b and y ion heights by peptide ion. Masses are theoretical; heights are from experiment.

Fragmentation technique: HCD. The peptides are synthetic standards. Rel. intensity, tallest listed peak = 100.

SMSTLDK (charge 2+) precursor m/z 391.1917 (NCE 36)
```text
563.304 = 37% [y5]
476.271 = 15% [y4]
375.224 = 28% [y3]
262.140 = 100% [y2]
219.080 = 10% [b2]
147.113 = 58% [y1]
```

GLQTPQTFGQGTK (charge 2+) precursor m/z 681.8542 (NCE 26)
```text
1192.596 = 3% [y11]
1064.537 = 32% [y10]
963.489 = 100% [y9]
873.446 = 2% [b8]
866.437 = 8% [y8]
738.378 = 10% [y7]
653.344 = 2% [y12 2+]
637.330 = 8% [y6]
596.801 = 10% [y11 2+]
532.772 = 10% [y10 2+]
490.262 = 12% [y5]
482.248 = 31% [y9 2+]
433.241 = 2% [y4]
400.219 = 35% [b4]
305.182 = 6% [y3]
299.171 = 33% [b3]
248.160 = 2% [y2]
171.113 = 14% [b2]
147.113 = 4% [y1]
```

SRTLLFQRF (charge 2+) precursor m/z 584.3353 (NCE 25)
```text
924.530 = 55% [y7]
846.483 = 26% [b7]
823.482 = 16% [y6]
718.425 = 25% [b6]
710.398 = 24% [y5]
597.314 = 34% [y4]
571.356 = 35% [b5]
501.796 = 100% [b8 2+]
458.272 = 9% [b4]
450.246 = 9% [y3]
345.188 = 7% [b3]
322.187 = 9% [y2]
244.140 = 29% [b2]
166.086 = 14% [y1]
```

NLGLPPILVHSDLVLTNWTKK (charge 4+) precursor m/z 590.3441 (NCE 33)
```text
1304.721 = 5% [y11]
1217.689 = 3% [y10]
1102.662 = 3% [y9]
989.578 = 9% [y8]
981.065 = 25% [y17 2+]
932.538 = 29% [y16 2+]
890.509 = 28% [y7]
884.012 = 6% [y15 2+]
827.470 = 9% [y14 2+]
777.425 = 19% [y6]
770.928 = 7% [y13 2+]
721.394 = 11% [y12 2+]
676.378 = 6% [y5]
654.379 = 100% [y17 3+]
652.864 = 3% [y11 2+]
622.028 = 20% [y16 3+]
589.677 = 2% [y15 3+]
562.335 = 5% [y4]
495.293 = 3% [b5]
445.758 = 4% [y7 2+]
398.240 = 4% [b4]
389.216 = 4% [y6 2+]
376.255 = 3% [y3]
285.156 = 29% [b3]
275.208 = 5% [y2]
228.134 = 41% [b2]
147.113 = 8% [y1]
```

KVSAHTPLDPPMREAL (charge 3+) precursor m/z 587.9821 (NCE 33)
```text
1138.593 = 4% [y10]
1046.563 = 1% [b10]
1041.540 = 1% [y9]
949.510 = 10% [b9]
928.456 = 6% [y8]
834.483 = 1% [b8]
817.422 = 15% [y15 2+]
813.429 = 100% [y7]
767.888 = 1% [y14 2+]
721.399 = 1% [b7]
716.376 = 42% [y6]
624.346 = 14% [b6]
620.324 = 2% [y11 2+]
619.323 = 5% [y5]
572.311 = 1% [b11 2+]
569.800 = 4% [y10 2+]
523.785 = 1% [b10 2+]
523.299 = 11% [b5]
475.259 = 20% [b9 2+]
417.745 = 7% [b8 2+]
407.218 = 68% [y7 2+]
386.240 = 4% [b4]
361.203 = 4% [b7 2+]
358.692 = 14% [y6 2+]
315.203 = 1% [b3]
312.677 = 10% [b6 2+]
262.153 = 8% [b5 2+]
228.171 = 6% [b2]
203.139 = 1% [y2]
132.102 = 9% [y1]
```

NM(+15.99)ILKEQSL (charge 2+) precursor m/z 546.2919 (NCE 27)
```text
977.534 = 1% [y8]
960.482 = 7% [b8]
873.450 = 17% [b7]
830.498 = 69% [y7]
745.391 = 6% [b6]
717.414 = 69% [y6]
616.349 = 1% [b5]
604.330 = 36% [y5]
489.270 = 8% [y8 2+]
488.254 = 18% [b4]
480.745 = 9% [b8 2+]
476.235 = 4% [y4]
437.229 = 4% [b7 2+]
375.170 = 36% [b3]
373.199 = 1% [b6 2+]
359.211 = 1% [y6 2+]
347.193 = 4% [y3]
262.086 = 100% [b2]
219.134 = 39% [y2]
132.102 = 17% [y1]
```

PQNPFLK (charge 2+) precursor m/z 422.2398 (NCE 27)
```text
746.420 = 66% [y6]
697.367 = 17% [b6]
618.361 = 85% [y5]
584.283 = 30% [b5]
504.318 = 40% [y4]
437.214 = 14% [b4]
407.265 = 5% [y3]
340.162 = 51% [b3]
260.197 = 50% [y2]
226.119 = 57% [b2]
147.113 = 100% [y1]
```

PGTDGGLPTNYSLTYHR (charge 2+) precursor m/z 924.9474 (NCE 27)
```text
1674.776 = 3% [b16]
1593.766 = 3% [y14]
1478.739 = 11% [y13]
1421.717 = 5% [y12]
1364.696 = 5% [y11]
1251.612 = 100% [y10]
1154.559 = 4% [y9]
1073.490 = 2% [b11]
1053.511 = 5% [y8]
939.468 = 5% [y7]
876.421 = 3% [y16 2+]
797.386 = 2% [y14 2+]
796.384 = 2% [b9]
776.405 = 8% [y6]
739.873 = 5% [y13 2+]
689.373 = 3% [y5]
626.309 = 7% [y10 2+]
598.283 = 26% [b7]
576.289 = 6% [y4]
485.199 = 5% [b6]
475.241 = 5% [y3]
428.178 = 2% [b5]
371.156 = 27% [b4]
312.178 = 5% [y2]
256.129 = 8% [b3]
175.119 = 9% [y1]
155.081 = 4% [b2]
```

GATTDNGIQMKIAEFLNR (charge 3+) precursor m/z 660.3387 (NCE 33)
```text
1249.672 = 28% [y10]
1121.614 = 27% [y9]
990.573 = 37% [y8]
925.975 = 23% [y16 2+]
875.451 = 53% [y15 2+]
862.478 = 83% [y7]
824.927 = 71% [y14 2+]
767.414 = 51% [y13 2+]
749.394 = 100% [y6]
710.392 = 33% [y12 2+]
681.882 = 8% [y11 2+]
678.357 = 40% [y5]
651.330 = 14% [b13 2+]
625.340 = 16% [y10 2+]
561.310 = 3% [y9 2+]
549.314 = 40% [y4]
495.790 = 7% [y8 2+]
402.246 = 13% [y3]
289.162 = 8% [y2]
230.114 = 17% [b3]
175.119 = 30% [y1]
129.066 = 18% [b2]
```

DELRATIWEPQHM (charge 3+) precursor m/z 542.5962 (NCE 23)
```text
1114.553 = 6% [b9]
985.510 = 18% [b8]
940.435 = 2% [y7]
827.350 = 30% [y6]
799.431 = 67% [b7]
691.356 = 14% [y11 2+]
686.347 = 24% [b6]
641.271 = 23% [y5]
634.814 = 3% [y10 2+]
585.299 = 2% [b5]
557.780 = 19% [b9 2+]
512.229 = 100% [y4]
493.259 = 20% [b8 2+]
470.721 = 2% [y7 2+]
415.176 = 4% [y3]
414.179 = 37% [y6 2+]
400.219 = 4% [b7 2+]
358.161 = 1% [b3]
343.677 = 11% [b6 2+]
321.139 = 1% [y5 2+]
293.153 = 1% [b5 2+]
287.117 = 14% [y2]
256.618 = 30% [y4 2+]
245.077 = 8% [b2]
150.058 = 5% [y1]
```